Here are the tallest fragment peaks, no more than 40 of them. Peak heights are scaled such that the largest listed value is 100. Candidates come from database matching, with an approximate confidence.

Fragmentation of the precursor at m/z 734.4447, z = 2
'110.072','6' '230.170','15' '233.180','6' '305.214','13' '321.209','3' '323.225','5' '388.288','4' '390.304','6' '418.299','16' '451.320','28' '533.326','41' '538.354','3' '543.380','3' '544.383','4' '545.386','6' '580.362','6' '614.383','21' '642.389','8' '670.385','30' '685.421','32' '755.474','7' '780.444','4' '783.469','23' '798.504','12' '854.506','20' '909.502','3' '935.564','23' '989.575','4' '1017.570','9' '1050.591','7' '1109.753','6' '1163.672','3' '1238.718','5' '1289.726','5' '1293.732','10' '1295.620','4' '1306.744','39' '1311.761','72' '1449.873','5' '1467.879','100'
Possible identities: {"[TMTpro]-LDHLAYK[TMTpro]": "99%"}
Chemical formula: C56[13C]14H112N12[15N]4O17; Calculated mass: 1466.8742 Da; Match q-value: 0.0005; Species: Python bivittatus; Residues the ladder does not order: none
Peaks accounted for: {"1467.879": "prec", "533.326": "b2", "685.421": "y3", "670.385": "b3", "451.320": "y1", "935.564": "y5", "783.469": "b4", "614.383": "y2", "854.506": "b5", "418.299": "b1", "305.214": "intact tag", "798.504": "y4", "1017.570": "b6", "642.389": "a3", "1050.591": "y6", "755.474": "a4", "390.304": "a1", "110.072": "Imm-H", "989.575": "a6"}

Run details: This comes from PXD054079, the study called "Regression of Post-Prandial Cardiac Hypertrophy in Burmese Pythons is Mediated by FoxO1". Organism: Python bivittatus. Sample details: material: heart ventricle tissue; mixed: pooled feeding timepoints (TMT multiplex). Enzyme: trypsin. Instrument used: Q Exactive HF-X. These are deconvoluted peaks, so an ion of higher charge, the precursor included, can appear at its 1+ m/z.